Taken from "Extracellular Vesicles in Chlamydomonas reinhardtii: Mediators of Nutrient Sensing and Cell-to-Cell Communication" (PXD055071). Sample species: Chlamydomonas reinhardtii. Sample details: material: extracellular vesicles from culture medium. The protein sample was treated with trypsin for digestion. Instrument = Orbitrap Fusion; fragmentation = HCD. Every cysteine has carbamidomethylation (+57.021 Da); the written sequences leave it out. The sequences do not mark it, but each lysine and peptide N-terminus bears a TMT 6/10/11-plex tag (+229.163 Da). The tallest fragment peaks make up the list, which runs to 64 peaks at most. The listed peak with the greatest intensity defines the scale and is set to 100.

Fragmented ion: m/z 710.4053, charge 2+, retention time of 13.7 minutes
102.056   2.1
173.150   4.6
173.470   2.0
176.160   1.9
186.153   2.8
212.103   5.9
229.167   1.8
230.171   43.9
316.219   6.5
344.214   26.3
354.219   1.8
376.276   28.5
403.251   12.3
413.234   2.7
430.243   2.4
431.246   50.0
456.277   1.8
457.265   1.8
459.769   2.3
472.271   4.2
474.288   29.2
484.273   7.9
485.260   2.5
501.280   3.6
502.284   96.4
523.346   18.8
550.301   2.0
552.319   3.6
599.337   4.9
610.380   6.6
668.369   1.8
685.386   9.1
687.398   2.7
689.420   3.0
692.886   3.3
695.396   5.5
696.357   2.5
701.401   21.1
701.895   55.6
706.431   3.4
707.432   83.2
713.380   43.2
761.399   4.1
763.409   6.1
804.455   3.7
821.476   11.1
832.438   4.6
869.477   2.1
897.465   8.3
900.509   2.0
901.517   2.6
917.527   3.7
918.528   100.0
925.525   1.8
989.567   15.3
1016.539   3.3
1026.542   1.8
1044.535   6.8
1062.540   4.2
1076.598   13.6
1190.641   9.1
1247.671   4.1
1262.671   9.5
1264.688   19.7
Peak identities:
  376.276 y1+ +K
  523.346 y2+ +F
  610.380 y3+ +S
  707.432 y4+ +P
  354.219 y4++
  821.476 y5+ +N
  918.528 y6+ +P
  459.769 y6++
  989.567 y7+ +A
  1076.598 y8+ +S
  344.214 b1+ +N
  431.246 b2+ +S
  502.284 b3+ +A
  599.337 b4+ +P
  713.380 b5+ +N
  897.465 b7+ +PS
  1044.535 b8+ +F
  689.420 y4-H2O+
  804.455 y5-NH3+
  900.509 y6-H2O+
  413.234 b2-H2O+
  484.273 b3-H2O+
  485.260 b3-NH3+
  696.357 b5-NH3+
  316.219 a1+
  403.251 a2+
  474.288 a3+
  685.386 a5+
  1016.539 a8+
  701.401 parent-H2O++
  701.895 parent-NH3++
  212.103 internal PN
  230.171 whole tag
Best candidate: NSAPNPSFK
Probability: 99%
Could also be: n/a
Chemical formula: C58[13C]8H104N14[15N]2O18; Mass error: +2.6 ppm; Bond coverage: 8 of 8; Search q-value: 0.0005; Precursor neutral mass: 1418.796 Da; Stretches of unproven order: none